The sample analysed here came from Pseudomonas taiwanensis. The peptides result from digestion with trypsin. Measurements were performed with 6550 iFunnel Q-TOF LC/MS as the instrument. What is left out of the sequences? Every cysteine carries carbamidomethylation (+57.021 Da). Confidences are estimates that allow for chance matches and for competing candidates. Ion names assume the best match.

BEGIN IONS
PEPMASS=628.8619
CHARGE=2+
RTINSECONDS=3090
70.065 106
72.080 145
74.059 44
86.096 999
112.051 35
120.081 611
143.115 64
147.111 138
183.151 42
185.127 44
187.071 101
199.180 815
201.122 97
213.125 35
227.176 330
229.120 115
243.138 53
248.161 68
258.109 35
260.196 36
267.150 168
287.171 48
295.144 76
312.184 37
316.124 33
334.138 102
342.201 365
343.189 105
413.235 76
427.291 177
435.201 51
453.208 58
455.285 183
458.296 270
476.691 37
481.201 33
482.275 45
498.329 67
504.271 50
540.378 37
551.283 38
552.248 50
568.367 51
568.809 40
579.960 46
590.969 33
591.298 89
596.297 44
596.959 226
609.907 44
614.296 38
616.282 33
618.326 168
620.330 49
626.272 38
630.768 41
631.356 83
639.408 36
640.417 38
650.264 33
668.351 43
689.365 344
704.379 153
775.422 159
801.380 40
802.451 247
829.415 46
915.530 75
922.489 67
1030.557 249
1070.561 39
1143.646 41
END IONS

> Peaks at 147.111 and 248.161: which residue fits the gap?
Taking the difference yields 101.050, in agreement with threonine (T), residue mass 101.048.

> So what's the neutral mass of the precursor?
Mass (neutral) 1255.709 Da, computed as (m/z − 1.00728) × 2.

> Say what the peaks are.
86.096 immonium L/I | 199.180 a2 | 342.201 b3 | 689.365 y6 | 227.176 b2 | 458.296 y4 | 1030.557 y9 | 802.451 y7 | 455.285 b4 | 427.291 a4 | 618.326 y5 | 147.111 y1 | 229.120 int. LD | 70.065 immonium P | 201.122 int. LD-CO | 413.235 int. DILA | 915.530 y8 | 248.161 y2 | 568.367 b5 | 74.059 immonium T | 185.127 int. LA | 1143.646 y10 | 540.378 a5 | 639.408 b6

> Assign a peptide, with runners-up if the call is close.
LLDILACPITK (prob. 99%)

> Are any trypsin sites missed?
Missed sites: 0.